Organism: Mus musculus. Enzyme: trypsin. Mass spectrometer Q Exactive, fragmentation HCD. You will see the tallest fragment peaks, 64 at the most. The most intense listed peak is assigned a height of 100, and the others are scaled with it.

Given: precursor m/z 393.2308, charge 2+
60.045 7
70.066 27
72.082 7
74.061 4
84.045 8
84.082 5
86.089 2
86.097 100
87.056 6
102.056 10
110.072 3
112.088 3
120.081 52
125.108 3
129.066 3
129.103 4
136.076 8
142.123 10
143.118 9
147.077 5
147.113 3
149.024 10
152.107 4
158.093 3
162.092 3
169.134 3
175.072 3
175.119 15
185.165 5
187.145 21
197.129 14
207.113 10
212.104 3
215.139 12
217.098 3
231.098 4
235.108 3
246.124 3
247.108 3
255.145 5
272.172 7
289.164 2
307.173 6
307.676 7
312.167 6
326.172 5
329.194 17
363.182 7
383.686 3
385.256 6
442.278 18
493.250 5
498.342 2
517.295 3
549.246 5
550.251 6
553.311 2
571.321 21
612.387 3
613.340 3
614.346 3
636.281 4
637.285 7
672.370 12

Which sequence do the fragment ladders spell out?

Precursor m/z = 393.2308, charge = 2+, neutral mass = 784.447 Da.

Beginning at water plus a proton (19.018), read the y ions from the C-terminus:
y1 175.119: +156.101 = R
y2 272.172: +97.053 = P
y3 329.194: +57.022 = G
y4 442.278: +113.084 = L/I
y5 571.321: +129.043 = E
y6 672.370: +101.049 = T
Remainder from the last y ion to MH+: 113.08 = L/I

The peptide in the match is LTEIGPR, at 784.444 Da by calculation. The mass differences alone cannot distinguish L from I.

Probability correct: 99%
Assignments:
m/z 86.097: L/I immonium
m/z 70.066: P immonium
m/z 187.145: a_2
m/z 571.321: y_5
m/z 442.278: y_4
m/z 329.194: y_3
m/z 175.119: y_1
m/z 197.129: b_2-H2O
m/z 215.139: b_2
m/z 672.370: y_6
m/z 102.056: E immonium
m/z 84.045: E-H2O immonium
m/z 272.172: y_2
m/z 312.167: y_3-NH3
m/z 255.145: y_2-NH3
m/z 326.172: b_3-H2O
m/z 231.098: int. TE
m/z 74.061: T immonium
m/z 112.088: R-NH3 immonium
m/z 158.093: y_1-NH3
m/z 553.311: y_5-H2O